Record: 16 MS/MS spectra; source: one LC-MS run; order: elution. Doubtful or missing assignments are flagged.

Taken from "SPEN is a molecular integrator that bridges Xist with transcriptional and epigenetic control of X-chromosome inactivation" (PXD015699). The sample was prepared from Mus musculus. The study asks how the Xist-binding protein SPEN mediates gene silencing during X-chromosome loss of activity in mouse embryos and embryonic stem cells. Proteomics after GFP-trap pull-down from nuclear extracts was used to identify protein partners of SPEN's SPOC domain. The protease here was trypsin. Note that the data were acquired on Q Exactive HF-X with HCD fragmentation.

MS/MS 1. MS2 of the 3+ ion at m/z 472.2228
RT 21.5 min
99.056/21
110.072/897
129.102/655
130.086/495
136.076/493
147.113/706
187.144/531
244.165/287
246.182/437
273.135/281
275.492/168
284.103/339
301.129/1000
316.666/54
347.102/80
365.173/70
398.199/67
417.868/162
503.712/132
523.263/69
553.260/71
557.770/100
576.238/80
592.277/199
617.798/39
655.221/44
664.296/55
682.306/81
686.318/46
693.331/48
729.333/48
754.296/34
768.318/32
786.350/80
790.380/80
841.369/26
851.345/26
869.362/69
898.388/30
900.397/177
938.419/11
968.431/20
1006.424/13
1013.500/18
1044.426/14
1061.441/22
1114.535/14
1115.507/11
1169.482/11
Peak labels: [(147.113, "y(1) +K"), (246.182, "y(2) +V"), (592.277, "y(5) +NCE"), (729.333, "y(6) +H"), (365.173, "y(6)(2+)"), (786.350, "y(7) +G"), (900.397, "y(8) +N"), (1013.500, "y(9) +I"), (1114.535, "y(10) +T"), (557.770, "y(10)(2+)"), (417.868, "y(11)(3+) +H"), (301.129, "b(2) +YH"), (686.318, "b(6)"), (1169.482, "b(10)"), (129.102, "y(1)-H2O"), (130.086, "y(1)-NH3"), (576.238, "b(10)-H2O(2+)"), (273.135, "a(2)"), (347.102, "internal NCE"), (110.072, "Imm-H"), (136.076, "Imm-Y")]
Candidate peptides:
1) YHTINGHNCEVK | 0.99
Mods: none; Share of listed intensity explained: 72%; Residues whose order the peaks leave open: N8-E10

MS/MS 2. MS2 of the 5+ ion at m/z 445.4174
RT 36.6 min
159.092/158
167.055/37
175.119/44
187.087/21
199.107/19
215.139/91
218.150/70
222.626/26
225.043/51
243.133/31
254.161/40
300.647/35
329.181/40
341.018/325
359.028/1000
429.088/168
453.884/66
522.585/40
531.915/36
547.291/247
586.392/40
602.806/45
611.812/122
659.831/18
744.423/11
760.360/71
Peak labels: [(218.150, "y(2) +AK"), (222.626, "y(4)(2+) +PE"), (254.161, "b(2) +RP"), (760.360, "b(6)"), (453.884, "b(11)(3+)"), (531.915, "b(13)(3+) +AY"), (329.181, "y(3)-H2O"), (159.092, "Imm-W")]
Candidate peptides:
1) RPYEVDGRRDDAYWPEAK | 0.90
Mods: none; Share of listed intensity explained: 18%; Species: Mus musculus; Residues whose order the peaks leave open: R1-P2, Y3-D6, G7-D11, A12-Y13, P15-E16, A17-K18

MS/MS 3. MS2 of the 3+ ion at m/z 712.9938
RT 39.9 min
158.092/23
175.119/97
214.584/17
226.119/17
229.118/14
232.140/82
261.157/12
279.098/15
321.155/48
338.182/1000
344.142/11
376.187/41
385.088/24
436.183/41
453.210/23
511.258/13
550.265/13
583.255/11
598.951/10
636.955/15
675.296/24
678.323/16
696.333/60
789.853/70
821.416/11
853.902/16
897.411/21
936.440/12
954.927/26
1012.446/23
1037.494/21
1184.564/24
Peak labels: [(175.119, "y(1) +R"), (232.140, "y(2) +G"), (789.853, "y(14)(2+)"), (853.902, "y(15)(2+) +K"), (897.411, "y(16)(2+) +S"), (954.927, "y(17)(2+) +D"), (636.955, "y(17)(3+)"), (1012.446, "y(18)(2+) +D"), (675.296, "y(18)(3+)"), (229.118, "b(2) +ID"), (344.142, "b(3) +D"), (158.092, "y(1)-NH3")]
Candidate peptides:
1) IDDSKEAMERANGMELDGR | 0.90
Mods: none; Share of listed intensity explained: 23%; Species: Mus musculus; Residues whose order the peaks leave open: E6-D17

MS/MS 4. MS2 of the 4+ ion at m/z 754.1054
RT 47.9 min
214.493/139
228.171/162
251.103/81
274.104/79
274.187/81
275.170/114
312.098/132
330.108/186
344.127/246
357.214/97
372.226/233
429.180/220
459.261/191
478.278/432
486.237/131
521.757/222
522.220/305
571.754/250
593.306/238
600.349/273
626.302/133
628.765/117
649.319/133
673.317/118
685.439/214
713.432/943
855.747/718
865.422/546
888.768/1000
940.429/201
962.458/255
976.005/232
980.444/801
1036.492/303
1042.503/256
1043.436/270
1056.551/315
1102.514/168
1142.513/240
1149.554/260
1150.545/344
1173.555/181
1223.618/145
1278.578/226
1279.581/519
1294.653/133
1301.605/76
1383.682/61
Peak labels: [(274.187, "y(2) +VR"), (478.278, "y(4) +GF"), (593.306, "y(5) +D"), (865.422, "y(8) +SAN"), (980.444, "y(9) +D"), (429.180, "b(7)(2+)"), (1043.436, "b(8) +W"), (522.220, "b(8)(2+)"), (1142.513, "b(9) +V"), (571.754, "b(9)(2+)"), (1383.682, "b(11) +LK"), (274.104, "internal SAD")]
Candidate peptides:
1) SHRTEMDWVLKHSGPNSADSANDGFVR | 0.90
Mods: none; Share of listed intensity explained: 28%; Species: Mus musculus; Residues whose order the peaks leave open: S1-D7, L10-K11, H12-A18, S20-N22, G24-F25, V26-R27

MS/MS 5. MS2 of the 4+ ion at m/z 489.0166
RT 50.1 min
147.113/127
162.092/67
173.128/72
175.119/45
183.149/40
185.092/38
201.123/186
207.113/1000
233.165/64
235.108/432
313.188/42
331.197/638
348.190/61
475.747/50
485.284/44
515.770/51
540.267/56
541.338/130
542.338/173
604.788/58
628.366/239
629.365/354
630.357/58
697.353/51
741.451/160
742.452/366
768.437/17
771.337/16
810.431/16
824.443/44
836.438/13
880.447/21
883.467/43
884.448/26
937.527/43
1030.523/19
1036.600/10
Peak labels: [(147.113, "y(1) +K"), (768.437, "y(6)"), (883.467, "y(7) +D"), (515.770, "y(8)(2+) +F"), (697.353, "b(6)"), (810.431, "b(7) +L"), (201.123, "a(2)")]
Candidate peptides:
1) DLKPENLLFDENHKLK | 0.90
Mods: none; Share of listed intensity explained: 10%; Species: Mus musculus; Residues whose order the peaks leave open: D1-N6, E11-L15
Another precursor seems to contribute: SFISPIPSK/2 at m/z 488.28, with b(2) 235.108, y(3) 331.197, b(3) 348.190, y(5) 541.338, y(6) 628.366, y(7) 741.451

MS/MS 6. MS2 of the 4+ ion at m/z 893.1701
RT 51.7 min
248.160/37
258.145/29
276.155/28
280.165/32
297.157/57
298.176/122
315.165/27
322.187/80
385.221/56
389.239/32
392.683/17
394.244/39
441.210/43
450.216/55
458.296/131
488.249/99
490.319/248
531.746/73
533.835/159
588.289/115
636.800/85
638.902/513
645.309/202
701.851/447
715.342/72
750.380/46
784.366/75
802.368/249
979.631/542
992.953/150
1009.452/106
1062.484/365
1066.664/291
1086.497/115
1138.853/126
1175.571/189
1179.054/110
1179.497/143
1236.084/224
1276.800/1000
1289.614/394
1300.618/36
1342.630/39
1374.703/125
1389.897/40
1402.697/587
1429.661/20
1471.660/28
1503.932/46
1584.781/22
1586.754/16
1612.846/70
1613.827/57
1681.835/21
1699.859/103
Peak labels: [(276.155, "y(2) +EK"), (389.239, "y(3) +I"), (1009.452, "y(8)"), (1300.618, "y(10) +YK"), (992.953, "y(16)(2+)"), (315.165, "b(4)"), (1342.630, "b(13)"), (258.145, "y(2)-H2O"), (297.157, "b(4)-H2O")]
Candidate peptides:
1) GVSAYSGHYIAHVKDPQSGEWYKFNDEDIEK | 0.60
Another precursor seems to contribute: RLDSENSPYLNLPISPPAKKPLTK/3 at m/z 893.50, with y(2) 248.160, b(3) 385.221, y(4) 458.296, b(6) 715.342, b(7) 802.368, y(9) 979.631, b(9) 1062.484, y(10) 1066.664, b(10) 1175.571, y(12) 1276.800, b(11) 1289.614, b(12) 1402.697, y(14) 1503.932, b(15) 1699.859

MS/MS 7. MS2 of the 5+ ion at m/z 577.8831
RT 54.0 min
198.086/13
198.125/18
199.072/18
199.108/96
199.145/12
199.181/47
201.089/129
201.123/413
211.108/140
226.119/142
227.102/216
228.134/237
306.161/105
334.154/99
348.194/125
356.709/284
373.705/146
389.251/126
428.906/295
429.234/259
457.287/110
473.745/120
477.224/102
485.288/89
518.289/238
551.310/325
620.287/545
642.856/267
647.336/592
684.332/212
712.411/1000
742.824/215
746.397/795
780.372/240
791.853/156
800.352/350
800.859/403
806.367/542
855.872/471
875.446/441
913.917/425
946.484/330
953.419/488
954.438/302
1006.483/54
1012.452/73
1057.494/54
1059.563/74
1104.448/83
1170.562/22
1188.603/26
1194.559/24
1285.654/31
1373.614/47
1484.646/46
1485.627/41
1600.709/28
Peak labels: [(389.251, "y(3) +NKK"), (518.289, "y(4) +E"), (647.336, "y(5) +E"), (746.397, "y(6) +V"), (373.705, "y(6)(2+)"), (875.446, "y(7) +E"), (946.484, "y(8) +A"), (473.745, "y(8)(2+)"), (1059.563, "y(9) +L"), (1188.603, "y(10) +E"), (1285.654, "y(11) +P"), (429.234, "y(11)(3+)"), (228.134, "b(2) +VQ"), (1600.709, "b(13)"), (800.859, "b(13)(2+)"), (913.917, "b(15)(2+) +PE"), (211.108, "b(2)-NH3"), (791.853, "b(13)-H2O(2+)")]
Candidate peptides:
1) VQEFEHVNGRWSMPELAEVEENKK | 0.90
Mods: none; Share of listed intensity explained: 37%; Species: Mus musculus; Residues whose order the peaks leave open: V1-Q2, E3-M13, N22-K24

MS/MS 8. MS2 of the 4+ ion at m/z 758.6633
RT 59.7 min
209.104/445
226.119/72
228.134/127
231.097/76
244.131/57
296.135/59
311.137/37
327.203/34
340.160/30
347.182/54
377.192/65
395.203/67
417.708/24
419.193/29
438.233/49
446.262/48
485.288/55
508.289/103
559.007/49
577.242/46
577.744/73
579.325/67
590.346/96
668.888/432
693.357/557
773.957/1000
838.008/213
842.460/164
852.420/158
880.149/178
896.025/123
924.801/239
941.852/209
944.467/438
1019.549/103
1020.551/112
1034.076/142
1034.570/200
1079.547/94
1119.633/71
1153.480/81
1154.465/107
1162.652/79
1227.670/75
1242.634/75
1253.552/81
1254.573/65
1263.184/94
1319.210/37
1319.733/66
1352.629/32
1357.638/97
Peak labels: [(668.888, "y(12)(2+)"), (446.262, "y(12)(3+)"), (773.957, "y(14)(2+) +PL"), (838.008, "y(15)(2+) +K"), (559.007, "y(15)(3+)"), (1034.076, "y(18)(2+) +NYD"), (1162.652, "y(21)(2+) +SGI"), (1319.210, "y(24)(2+) +LAE"), (941.852, "y(26)(3+) +SV"), (209.104, "b(2) +HA"), (296.135, "b(3) +S"), (395.203, "b(4) +V"), (508.289, "b(5) +L"), (579.325, "b(6) +A"), (852.420, "b(9) +ESG"), (1079.547, "b(11) +IN"), (1357.638, "b(13) +YD"), (1319.733, "y(12)-NH3"), (377.192, "b(4)-H2O"), (417.708, "b(9)-H2O(2+)"), (228.134, "internal IN"), (244.131, "internal DK"), (1034.570, "y(18)(2+) isotope")]
Candidate peptides:
1) HASVLAESGINYDKPLPPIQVASLRAER | 0.90
Mods: none; Share of listed intensity explained: 54%; Species: Mus musculus; Residues whose order the peaks leave open: H1-A2, S8-G9, Y12-D13, P15-L16, P17-R28
Another precursor seems to contribute: MDKNASTFEEVVQVPSAYQK/3 at m/z 757.70, with y(3) 438.233, y(6) 693.357, y(9) 1019.549, b(10) 1153.480

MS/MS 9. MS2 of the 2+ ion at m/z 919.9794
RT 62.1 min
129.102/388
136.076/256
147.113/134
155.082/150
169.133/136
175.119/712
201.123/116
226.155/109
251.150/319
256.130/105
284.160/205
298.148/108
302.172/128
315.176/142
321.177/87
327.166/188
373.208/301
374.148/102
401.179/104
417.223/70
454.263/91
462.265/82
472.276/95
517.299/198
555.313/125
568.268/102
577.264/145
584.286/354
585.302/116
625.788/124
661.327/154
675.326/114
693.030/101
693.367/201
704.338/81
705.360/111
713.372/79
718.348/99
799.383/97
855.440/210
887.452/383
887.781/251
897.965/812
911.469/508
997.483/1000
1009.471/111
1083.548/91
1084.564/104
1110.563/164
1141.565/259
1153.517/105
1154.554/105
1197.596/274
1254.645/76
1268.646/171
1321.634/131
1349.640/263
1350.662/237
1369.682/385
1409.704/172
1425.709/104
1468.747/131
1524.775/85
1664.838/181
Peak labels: [(175.119, "y(1) +R"), (799.383, "y(6)"), (1141.565, "y(10)"), (1254.645, "y(11) +L"), (1425.709, "y(13) +GN"), (1524.775, "y(14) +V"), (315.176, "b(3) +TGR"), (585.302, "b(6) +VGN"), (1664.838, "b(16)"), (401.179, "y(3)-NH3"), (1350.662, "y(12)-H2O"), (298.148, "b(3)-NH3"), (555.313, "b(12)-H2O(2+)"), (911.469, "prec-NH3(2+)"), (373.208, "internal LATS")]
Candidate peptides:
1) TGRVGNLGLATSFFNER | 0.90
Mods: none; Share of listed intensity explained: 25%; Residues whose order the peaks leave open: T1-R3, G5-N6, G8-T11, S12-E16

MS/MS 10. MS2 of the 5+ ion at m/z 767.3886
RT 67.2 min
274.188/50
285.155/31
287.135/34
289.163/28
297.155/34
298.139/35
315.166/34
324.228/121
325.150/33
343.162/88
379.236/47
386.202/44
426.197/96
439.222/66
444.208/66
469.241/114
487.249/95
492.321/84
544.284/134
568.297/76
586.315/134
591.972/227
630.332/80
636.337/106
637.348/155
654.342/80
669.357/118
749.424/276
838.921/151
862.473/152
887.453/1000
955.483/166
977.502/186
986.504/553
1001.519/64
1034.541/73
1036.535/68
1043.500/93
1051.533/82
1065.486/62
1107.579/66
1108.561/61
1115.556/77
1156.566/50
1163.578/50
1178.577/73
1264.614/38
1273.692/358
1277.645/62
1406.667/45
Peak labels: [(289.163, "y(2) +NR"), (630.332, "y(5) +NQV"), (838.921, "y(14)(2+)"), (887.453, "y(15)(2+) +P"), (591.972, "y(15)(3+)"), (986.504, "y(17)(2+) +PT"), (343.162, "b(3) +QDV"), (977.502, "y(17)-H2O(2+)"), (1163.578, "y(20)-NH3(2+)"), (325.150, "b(3)-H2O"), (439.222, "b(4)-NH3"), (315.166, "a(3)"), (386.202, "internal GNTL")]
Candidate peptides:
1) QDVIEVIEKAHNNELEPTPGNTLRQTFENQVNR | 0.60

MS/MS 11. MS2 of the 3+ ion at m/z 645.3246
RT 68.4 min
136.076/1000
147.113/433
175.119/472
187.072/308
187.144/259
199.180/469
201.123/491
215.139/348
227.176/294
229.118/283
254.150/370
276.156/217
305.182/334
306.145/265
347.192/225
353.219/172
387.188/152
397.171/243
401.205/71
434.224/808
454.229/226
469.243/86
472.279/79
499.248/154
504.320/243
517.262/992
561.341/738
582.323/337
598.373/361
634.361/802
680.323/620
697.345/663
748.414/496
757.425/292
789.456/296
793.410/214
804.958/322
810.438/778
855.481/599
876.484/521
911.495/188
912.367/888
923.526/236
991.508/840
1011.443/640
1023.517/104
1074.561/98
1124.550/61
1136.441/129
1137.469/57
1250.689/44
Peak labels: [(147.113, "y(1) +K"), (305.182, "y(3) +GT"), (517.262, "y(5) +PD"), (680.323, "y(6) +Y"), (912.367, "y(8) +CE"), (1011.443, "y(9) +V"), (229.118, "b(2) +DI"), (697.345, "b(6)"), (810.438, "b(7) +L"), (923.526, "b(8) +L"), (499.248, "y(5)-H2O"), (793.410, "b(7)-NH3"), (201.123, "a(2)"), (199.180, "internal LL-CO"), (227.176, "internal LL"), (454.229, "internal PENL"), (469.243, "internal KPEN"), (136.076, "Imm-Y")]
Candidate peptides:
1) DIKPENLLVCEYPDGTK | 0.99
Mods: none; Share of listed intensity explained: 46%; Species: Mus musculus; Residues whose order the peaks leave open: D1-I2, K3-N6, C10-E11, P13-D14, G15-T16

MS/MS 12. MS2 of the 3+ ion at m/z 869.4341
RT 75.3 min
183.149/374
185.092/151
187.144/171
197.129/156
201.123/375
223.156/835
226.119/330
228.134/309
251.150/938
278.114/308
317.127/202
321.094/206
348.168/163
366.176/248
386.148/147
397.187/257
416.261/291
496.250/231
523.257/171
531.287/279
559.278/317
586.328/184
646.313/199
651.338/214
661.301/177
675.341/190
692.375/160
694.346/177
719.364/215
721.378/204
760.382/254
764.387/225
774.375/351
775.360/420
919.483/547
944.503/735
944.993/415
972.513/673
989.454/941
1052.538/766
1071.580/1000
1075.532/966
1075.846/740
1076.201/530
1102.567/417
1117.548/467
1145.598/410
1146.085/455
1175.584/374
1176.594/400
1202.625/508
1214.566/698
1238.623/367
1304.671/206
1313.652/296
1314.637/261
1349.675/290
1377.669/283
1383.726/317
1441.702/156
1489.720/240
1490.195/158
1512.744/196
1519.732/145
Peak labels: [(416.261, "y(3) +LQR"), (531.287, "y(4) +D"), (646.313, "y(5) +D"), (775.360, "y(6) +E"), (989.454, "y(8) +DV"), (1117.548, "y(9) +K"), (559.278, "y(9)(2+)"), (1519.732, "y(13)"), (760.382, "y(13)(2+)"), (944.503, "y(16)(2+) +LRV"), (1052.538, "y(18)(2+) +TD"), (1145.598, "y(20)(2+) +SV"), (1202.625, "y(21)(2+) +N"), (317.127, "b(3) +MAN"), (386.148, "b(4)-H2O")]
Candidate peptides:
1) MANSVTDLRVTGMLKDVEDDLQR | 0.99
Mods: none; Share of listed intensity explained: 26%; Species: Mus musculus; Residues whose order the peaks leave open: M1-A2, S4-V5, T6-D7, L8-V10, T11-L14, D16-V17, L21-R23

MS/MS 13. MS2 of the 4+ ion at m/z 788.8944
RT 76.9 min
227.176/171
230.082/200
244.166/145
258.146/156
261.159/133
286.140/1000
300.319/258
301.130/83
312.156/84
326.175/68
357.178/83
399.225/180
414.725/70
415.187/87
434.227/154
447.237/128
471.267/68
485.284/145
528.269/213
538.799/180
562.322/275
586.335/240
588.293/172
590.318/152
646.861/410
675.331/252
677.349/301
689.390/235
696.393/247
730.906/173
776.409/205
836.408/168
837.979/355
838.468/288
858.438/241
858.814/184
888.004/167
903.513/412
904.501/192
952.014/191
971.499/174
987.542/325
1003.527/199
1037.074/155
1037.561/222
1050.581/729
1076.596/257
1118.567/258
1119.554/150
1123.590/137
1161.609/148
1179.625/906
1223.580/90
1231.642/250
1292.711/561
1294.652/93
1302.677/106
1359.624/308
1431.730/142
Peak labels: [(689.390, "y(6)"), (1003.527, "y(8) +WQ"), (1118.567, "y(9) +D"), (1231.642, "y(10) +L"), (227.176, "b(2) +IL"), (1223.580, "b(21)-H2O(2+)")]
Candidate peptides:
1) ILEDEPHSKDETPLCTLLDWQDSLAKR | 0.60

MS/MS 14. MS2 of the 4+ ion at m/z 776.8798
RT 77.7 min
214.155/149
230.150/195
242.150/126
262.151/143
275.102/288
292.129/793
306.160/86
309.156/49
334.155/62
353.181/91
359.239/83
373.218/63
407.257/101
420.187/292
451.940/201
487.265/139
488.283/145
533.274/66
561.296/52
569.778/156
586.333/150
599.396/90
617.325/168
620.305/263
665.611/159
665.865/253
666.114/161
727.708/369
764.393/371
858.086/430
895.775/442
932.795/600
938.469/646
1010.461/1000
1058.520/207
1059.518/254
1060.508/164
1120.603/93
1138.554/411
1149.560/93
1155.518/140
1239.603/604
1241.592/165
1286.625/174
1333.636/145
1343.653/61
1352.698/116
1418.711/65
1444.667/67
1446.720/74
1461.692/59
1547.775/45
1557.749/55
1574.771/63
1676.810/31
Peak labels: [(359.239, "y(3) +ALR"), (488.283, "y(4) +E"), (617.325, "y(5) +E"), (764.393, "y(6) +F"), (1010.461, "y(8) +DM"), (1138.554, "y(9) +K"), (569.778, "y(9)(2+)"), (1239.603, "y(10) +T"), (620.305, "y(10)(2+)"), (1352.698, "y(11) +I"), (727.708, "y(19)(3+)"), (1286.625, "y(22)(2+) +FED"), (858.086, "y(22)(3+)"), (895.775, "y(23)(3+) +L"), (938.469, "y(24)(3+) +Q"), (292.129, "b(2) +YQ"), (420.187, "b(3) +Q"), (533.274, "b(4) +L"), (275.102, "b(2)-NH3"), (214.155, "internal QL-CO"), (230.150, "internal TK"), (242.150, "internal QL")]
Candidate peptides:
1) YQQLFEDIRGQSDTAITKDMFEEALR | 0.90
Mods: none; Share of listed intensity explained: 64%; Species: Mus musculus; Residues whose order the peaks leave open: Y1-Q2, F5-D7, I8-A15, D19-M20, A24-R26

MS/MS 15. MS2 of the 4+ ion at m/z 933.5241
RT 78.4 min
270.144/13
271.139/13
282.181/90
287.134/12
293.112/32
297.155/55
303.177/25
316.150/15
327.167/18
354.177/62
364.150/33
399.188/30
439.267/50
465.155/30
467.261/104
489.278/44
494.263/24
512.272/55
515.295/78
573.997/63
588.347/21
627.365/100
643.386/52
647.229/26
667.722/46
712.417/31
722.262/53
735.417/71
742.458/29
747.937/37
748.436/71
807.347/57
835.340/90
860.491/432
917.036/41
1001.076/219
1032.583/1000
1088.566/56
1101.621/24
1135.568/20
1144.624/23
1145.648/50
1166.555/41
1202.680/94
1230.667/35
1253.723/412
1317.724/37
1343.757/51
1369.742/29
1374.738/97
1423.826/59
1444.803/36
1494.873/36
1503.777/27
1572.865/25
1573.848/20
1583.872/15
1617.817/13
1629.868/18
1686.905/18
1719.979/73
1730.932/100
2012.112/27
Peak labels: [(515.295, "y(5)"), (643.386, "y(6) +K"), (742.458, "y(7) +V"), (1253.723, "y(12)"), (627.365, "y(12)(2+)"), (1423.826, "y(14) +GI"), (712.417, "y(14)(2+)"), (1494.873, "y(15) +A"), (747.937, "y(15)(2+)"), (1719.979, "y(17) +PQ"), (860.491, "y(17)(2+)"), (573.997, "y(17)(3+)"), (917.036, "y(18)(2+) +L"), (1001.076, "y(20)(2+) +PA"), (667.722, "y(20)(3+)"), (1101.621, "y(33)(3+)"), (1144.624, "y(34)(3+) +E"), (1230.667, "b(12)"), (1343.757, "b(13) +I"), (1444.803, "b(14) +T"), (1572.865, "b(15) +Q"), (1730.932, "b(17) +GT"), (2012.112, "b(20) +PAL"), (282.181, "b(3)-H2O"), (512.272, "b(5)-H2O"), (1202.680, "a(12)"), (270.144, "internal TPA"), (287.134, "internal TQG"), (297.155, "internal PQA"), (316.150, "internal SVE"), (327.167, "internal GTPA"), (354.177, "internal PQAG"), (399.188, "internal PTEA"), (467.261, "internal PQAGI")]
Candidate peptides:
1) ISVETISSLRGSITQGTPALPQAGIPTEALVKGPVSR | 0.90
Mods: none; Share of listed intensity explained: 55%; Species: Mus musculus; Residues whose order the peaks leave open: I1-V3, T5-S12, G16-T17, P18-A19, P21-Q22, G24-I25, P26-L30, G33-R37

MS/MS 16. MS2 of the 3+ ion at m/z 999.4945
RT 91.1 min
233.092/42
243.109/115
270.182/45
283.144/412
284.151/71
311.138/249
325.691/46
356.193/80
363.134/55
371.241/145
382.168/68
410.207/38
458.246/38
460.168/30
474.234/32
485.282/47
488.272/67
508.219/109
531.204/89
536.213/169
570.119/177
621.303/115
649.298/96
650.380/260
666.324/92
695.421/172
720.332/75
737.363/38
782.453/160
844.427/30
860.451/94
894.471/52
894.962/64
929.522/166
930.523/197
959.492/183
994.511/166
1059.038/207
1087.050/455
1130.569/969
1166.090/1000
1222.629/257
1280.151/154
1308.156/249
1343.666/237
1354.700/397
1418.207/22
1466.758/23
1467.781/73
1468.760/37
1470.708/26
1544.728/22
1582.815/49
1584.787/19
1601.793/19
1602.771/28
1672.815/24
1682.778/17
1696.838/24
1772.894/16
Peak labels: [(650.380, "y(5)"), (325.691, "y(5)(2+)"), (488.272, "y(8)(2+) +PLD"), (844.427, "y(14)(2+)"), (894.962, "y(15)(2+) +T"), (994.511, "y(18)(2+) +AGA"), (1087.050, "y(21)(2+) +GGA"), (1130.569, "y(22)(2+) +S"), (1166.090, "y(23)(2+) +A"), (1222.629, "y(24)(2+) +L"), (1308.156, "y(26)(2+) +GN"), (1343.666, "y(27)(2+) +A"), (311.138, "b(2) +YF"), (666.324, "b(6)"), (737.363, "b(7) +A"), (1470.708, "y(12)-NH3"), (1582.815, "y(13)-H2O"), (536.213, "b(5)-NH3"), (649.298, "b(6)-NH3"), (720.332, "b(7)-NH3"), (283.144, "a(2)"), (243.109, "internal AGN"), (356.193, "internal AGNL"), (410.207, "internal FVY")]
Candidate peptides:
1) YFAGNLASGGAAGATSLCFVYPLDFARTR | 0.90
Mods: none; Share of listed intensity explained: 62%; Residues whose order the peaks leave open: Y1-F2, G4-N5, G9-A11, A12-A14, S16-Y21, P22-D24, F25-R29
Another precursor seems to contribute: ATENDIYNFFSPLNPVR/2 at m/z 998.99, with y(3) 371.241, y(4) 485.282, b(5) 531.204, y(6) 695.421, y(7) 782.453, y(8) 929.522